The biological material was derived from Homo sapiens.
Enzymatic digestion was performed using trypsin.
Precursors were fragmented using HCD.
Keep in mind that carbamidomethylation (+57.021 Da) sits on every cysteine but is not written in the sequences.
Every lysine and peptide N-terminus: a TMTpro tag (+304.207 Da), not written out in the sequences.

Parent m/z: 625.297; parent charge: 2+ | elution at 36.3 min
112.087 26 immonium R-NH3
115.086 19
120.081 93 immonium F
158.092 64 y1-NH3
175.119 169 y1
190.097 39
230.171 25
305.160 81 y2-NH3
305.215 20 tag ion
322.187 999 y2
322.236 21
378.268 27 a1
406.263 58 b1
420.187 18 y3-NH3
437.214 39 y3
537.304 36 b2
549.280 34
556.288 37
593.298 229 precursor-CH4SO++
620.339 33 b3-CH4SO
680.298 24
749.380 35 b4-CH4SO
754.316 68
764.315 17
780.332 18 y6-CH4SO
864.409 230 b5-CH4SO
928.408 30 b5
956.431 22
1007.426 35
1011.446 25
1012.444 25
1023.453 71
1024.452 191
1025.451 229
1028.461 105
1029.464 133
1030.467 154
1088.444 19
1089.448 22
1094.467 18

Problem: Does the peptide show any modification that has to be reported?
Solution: Yes, it carries oxidation on M3.

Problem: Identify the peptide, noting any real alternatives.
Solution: TMM[Oxidation]EDFR [strong, 95%]; TM[Oxidation]MEDFR [very weak, 5%]

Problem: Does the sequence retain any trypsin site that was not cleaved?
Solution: No.

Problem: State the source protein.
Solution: Eukaryotic translation initiation factor 3 subunit B (EIF3B, P55884), residues 752 to 758.